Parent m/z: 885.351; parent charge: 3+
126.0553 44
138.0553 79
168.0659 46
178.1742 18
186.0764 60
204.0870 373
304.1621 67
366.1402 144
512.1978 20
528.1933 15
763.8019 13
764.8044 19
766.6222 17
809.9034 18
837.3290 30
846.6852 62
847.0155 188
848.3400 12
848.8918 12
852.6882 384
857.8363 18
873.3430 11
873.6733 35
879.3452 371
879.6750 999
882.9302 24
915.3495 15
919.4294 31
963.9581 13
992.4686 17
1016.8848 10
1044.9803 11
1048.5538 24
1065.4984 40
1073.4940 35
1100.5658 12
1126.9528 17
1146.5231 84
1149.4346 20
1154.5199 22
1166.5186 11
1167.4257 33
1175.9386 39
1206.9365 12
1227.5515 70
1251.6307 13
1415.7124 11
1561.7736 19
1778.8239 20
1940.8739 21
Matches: {"QLDHESDDADREDEERS[Phospho]QDER": "80%"}
What each peak is:
126.0553 44 = ?
138.0553 79 = ?
168.0659 46 = ?
178.1742 18 = ?
186.0764 60 = ?
204.0870 373 = ?
304.1621 67 = y(2)
366.1402 144 = ?
512.1978 20 = ?
528.1933 15 = ?
763.8019 13 = b(13)++
764.8044 19 = y(11)++
766.6222 17 = y(18)+++
809.9034 18 = ?
837.3290 30 = ?
846.6852 62 = ?
847.0155 188 = ?
848.3400 12 = ?
848.8918 12 = ?
852.6882 384 = precursor-H3PO4+++
857.8363 18 = y(13)++
873.3430 11 = ?
873.6733 35 = ?
879.3452 371 = precursor-H2O+++
879.6750 999 = precursor-NH3+++
882.9302 24 = ?
915.3495 15 = y(14)++
919.4294 31 = ?
963.9581 13 = ?
992.4686 17 = ?
1016.8848 10 = ?
1044.9803 11 = ?
1048.5538 24 = ?
1065.4984 40 = ?
1073.4940 35 = ?
1100.5658 12 = ?
1126.9528 17 = b(19)-H3PO4++
1146.5231 84 = ?
1149.4346 20 = y(18)++
1154.5199 22 = ?
1166.5186 11 = ?
1167.4257 33 = b(19)-NH3++
1175.9386 39 = b(19)++
1206.9365 12 = y(19)++
1227.5515 70 = ?
1251.6307 13 = ?
1415.7124 11 = ?
1561.7736 19 = ?
1778.8239 20 = ?
1940.8739 21 = ?

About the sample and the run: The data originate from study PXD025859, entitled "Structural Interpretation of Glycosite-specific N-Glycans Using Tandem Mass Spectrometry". Sample conditions: organism: Mus musculus; material: brain; treatment: untreated; extract: MAX glycopeptide enrichment. Cleaved with trypsin. Data were collected with HCD fragmentation on Orbitrap Fusion Lumos.